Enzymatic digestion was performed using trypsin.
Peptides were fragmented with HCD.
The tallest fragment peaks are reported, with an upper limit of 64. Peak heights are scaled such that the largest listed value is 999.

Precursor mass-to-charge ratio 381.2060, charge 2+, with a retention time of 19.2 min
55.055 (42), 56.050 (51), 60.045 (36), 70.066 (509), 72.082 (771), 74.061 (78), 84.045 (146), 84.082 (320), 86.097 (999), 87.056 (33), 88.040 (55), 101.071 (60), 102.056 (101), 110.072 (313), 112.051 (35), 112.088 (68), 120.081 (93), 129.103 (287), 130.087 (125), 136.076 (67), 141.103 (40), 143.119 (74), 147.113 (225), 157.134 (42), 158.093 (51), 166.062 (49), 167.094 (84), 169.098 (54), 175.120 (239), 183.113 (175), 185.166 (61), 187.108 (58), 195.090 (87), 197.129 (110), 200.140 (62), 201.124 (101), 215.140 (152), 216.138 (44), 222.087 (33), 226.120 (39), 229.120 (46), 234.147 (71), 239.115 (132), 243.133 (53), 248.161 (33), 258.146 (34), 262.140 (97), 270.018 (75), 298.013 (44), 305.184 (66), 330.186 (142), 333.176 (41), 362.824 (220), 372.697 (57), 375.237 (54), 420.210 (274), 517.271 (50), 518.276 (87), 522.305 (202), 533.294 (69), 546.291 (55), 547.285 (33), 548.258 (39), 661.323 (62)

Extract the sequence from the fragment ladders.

The uncharged mass of the precursor at m/z 381.2060 (2+) is 760.397 Da.

Series: y; read from: C-terminus; start: water plus a proton (19.018):
y1 147.113: +128.095 = K
y2 234.147: +87.034 = S
y3 305.184: +71.037 = A
y4 420.210: +115.026 = D
y5 533.294: +113.084 = L/I
Whole peptide (MH+) minus the last y ion: 228.11 = a gap consistent with D + L/I, or E + V, or M + P

So far the sequence reads {228.11}LDASK, with masses in place of the unread parts. Mass does not tell L from I, so L stands for either.

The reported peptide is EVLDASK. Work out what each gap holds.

228.11: EV, 228.111 by calculation
Whole peptide: calculated 760.397 Da, measured 760.397.

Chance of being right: 95%
Fragment assignments:
147.113,y1
234.147,y2
305.184,y3
420.210,y4
533.294,y5
229.120,b2
129.103,y1-H2O
130.087,y1-NH3
216.138,y2-H2O
258.146,y5-H2O^2+
102.056,a1
201.124,a2
372.697,precursor-NH3^2+
60.045,immonium S
72.082,immonium V
84.045,immonium E-H2O
84.082,immonium K-NH3
86.097,immonium L/I
88.040,immonium D